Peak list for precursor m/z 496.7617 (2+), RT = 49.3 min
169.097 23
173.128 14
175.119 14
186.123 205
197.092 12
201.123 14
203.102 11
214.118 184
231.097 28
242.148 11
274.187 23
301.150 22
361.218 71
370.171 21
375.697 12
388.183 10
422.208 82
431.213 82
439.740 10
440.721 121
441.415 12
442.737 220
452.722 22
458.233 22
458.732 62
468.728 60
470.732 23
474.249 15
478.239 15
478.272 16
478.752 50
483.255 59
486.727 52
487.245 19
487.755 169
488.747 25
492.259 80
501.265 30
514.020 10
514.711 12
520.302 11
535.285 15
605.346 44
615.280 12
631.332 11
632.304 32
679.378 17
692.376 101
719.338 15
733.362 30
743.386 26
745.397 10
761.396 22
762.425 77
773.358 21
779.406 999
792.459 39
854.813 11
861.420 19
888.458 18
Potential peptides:
1. NVSSIMSVR (prob. 0.99)
Molecular formula: C40H73N13O14S | Monoisotopic mass: 991.5121 Da | Bond coverage: 8 of 8 | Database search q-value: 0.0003 | Neutral mass: 991.509 Da | Order not shown by the fragments: none
Labelled peaks: 173.128 is internal SI-CO, 175.119 is y1, 186.123 is a2, 197.092 is b2-NH3, 201.123 is internal SI, 214.118 is b2, 274.187 is y2, 301.150 is b3, 361.218 is y3, 370.171 is b4-H2O, 388.183 is b4, 439.740 is y8^2+, 474.249 is y4-H2O, 483.255 is b5-H2O, 487.755 is precursor-H2O^2+, 492.259 is y4, 501.265 is b5, 605.346 is y5, 615.280 is b6-NH3, 632.304 is b6, 692.376 is y6, 719.338 is b7, 761.396 is y7-H2O, 779.406 is y7
Likely also present: TEARFGAQL/2 at m/z 496.76, with 231.097 is b2, 458.233 is b4, 535.285 is y5, 733.362 is b7, 762.425 is y7, 861.420 is b8

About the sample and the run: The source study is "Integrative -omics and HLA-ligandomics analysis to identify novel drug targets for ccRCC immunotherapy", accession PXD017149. This sample is of Homo sapiens origin. Conditions of this sample: material: tumor tissue; clinical group: clear cell renal cell carcinoma; extract: HLA class I peptides (W6/32 immunoprecipitation). No protease was added before measurement. Instrument used: LTQ Orbitrap. Fragmentation used: CID.